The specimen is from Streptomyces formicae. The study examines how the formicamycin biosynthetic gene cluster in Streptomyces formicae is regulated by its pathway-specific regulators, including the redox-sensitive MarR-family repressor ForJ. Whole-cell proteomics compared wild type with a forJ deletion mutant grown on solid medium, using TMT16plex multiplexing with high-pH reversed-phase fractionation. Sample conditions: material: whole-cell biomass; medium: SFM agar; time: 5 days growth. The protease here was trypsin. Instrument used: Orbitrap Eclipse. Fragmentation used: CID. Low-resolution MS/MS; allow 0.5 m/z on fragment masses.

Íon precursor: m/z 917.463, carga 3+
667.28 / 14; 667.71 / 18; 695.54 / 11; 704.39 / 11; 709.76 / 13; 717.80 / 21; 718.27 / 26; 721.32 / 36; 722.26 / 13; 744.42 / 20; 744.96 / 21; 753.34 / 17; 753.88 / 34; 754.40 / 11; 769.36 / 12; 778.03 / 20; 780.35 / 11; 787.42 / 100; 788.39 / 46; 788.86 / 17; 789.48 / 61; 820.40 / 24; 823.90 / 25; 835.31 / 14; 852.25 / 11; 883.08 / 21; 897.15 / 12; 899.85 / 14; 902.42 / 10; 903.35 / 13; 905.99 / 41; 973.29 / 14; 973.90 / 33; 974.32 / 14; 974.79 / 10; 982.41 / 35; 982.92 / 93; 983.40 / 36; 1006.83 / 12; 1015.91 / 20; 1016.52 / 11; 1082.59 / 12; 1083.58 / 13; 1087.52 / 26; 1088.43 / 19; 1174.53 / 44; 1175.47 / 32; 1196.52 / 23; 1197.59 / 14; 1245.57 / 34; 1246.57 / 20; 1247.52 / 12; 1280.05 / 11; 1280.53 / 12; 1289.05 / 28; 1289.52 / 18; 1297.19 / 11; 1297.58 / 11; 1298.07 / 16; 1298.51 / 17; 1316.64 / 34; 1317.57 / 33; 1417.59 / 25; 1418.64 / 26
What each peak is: {"787.42": "y7", "902.42": "y8", "1087.52": "y10", "1245.57": "y12", "1316.64": "y13", "778.03": "y15^2+", "721.32": "b4", "820.40": "b5", "1082.59": "b7", "1196.52": "b8", "667.28": "b9^2+", "717.80": "b10^2+", "753.88": "b11^2+", "788.86": "b12^2+", "982.92": "b16^2+", "1289.05": "b22^2+", "1174.53": "y11 or b20^2+", "1417.59": "y14 or b10-NH3", "722.26": "b4 isotope", "788.39": "y7 isotope", "1088.43": "y10 isotope", "1197.59": "b8 isotope", "1246.57": "y12 isotope", "1317.57": "y13 isotope"}
Proposed sequence: (+304.21)-AVMDVVYNHTAASGQDPTSVLDR
P(correct): 98%
Molecular formula: C111[13C]7H189N31[15N]2O40S
Calculated mass: 2749.3666 Da
Share of listed intensity explained: 50%
From protein: Neopullulanase / Maltodextrin glucosidase (KY5_2221c, A0A291Q692)
Position in protein: 435-457
Neutral mass: 2749.367 Da
Residues the ladder does not order: A1-D4, V6-Y7, G14-Q15, P17-D22